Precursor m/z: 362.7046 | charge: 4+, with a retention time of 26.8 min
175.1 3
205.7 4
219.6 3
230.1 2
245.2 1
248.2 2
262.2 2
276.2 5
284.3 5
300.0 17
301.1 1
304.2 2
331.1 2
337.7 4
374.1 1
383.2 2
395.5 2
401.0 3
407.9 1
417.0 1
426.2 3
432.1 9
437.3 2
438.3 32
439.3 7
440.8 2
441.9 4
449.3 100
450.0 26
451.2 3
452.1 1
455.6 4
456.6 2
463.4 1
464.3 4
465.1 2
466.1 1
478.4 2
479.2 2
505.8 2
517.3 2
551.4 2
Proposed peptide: [TMT6plex]-AHIPDRPQER (confidence 0.99)
Chemical formula: C59[13C]4H103N20[15N]O18; Calculated monoisotopic mass: 1446.7894 Da; Matched intensity: 65%
Assignments:
- y1, 175.1
- b2^2+, 219.6
- b3^2+, 276.2
- y7^3+, 300.0
- y3, 432.1
- b2, 438.3
- b2 isotope, 439.3
- y7^2+, 449.3
- y8^2+, 505.8

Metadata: Organism: Pelagomonas calceolata. Sample details: strain: CCMP1756; material: cells; medium: Aquil synthetic seawater; mixed conditions: iron replete, deplete and resupply at high and low light, day and night, plus pooled reference; fraction: 3. Cleavage enzyme: trypsin. These are CID spectra acquired on LTQ Orbitrap Velos. The fragment scans are low resolution (about ±0.5 m/z).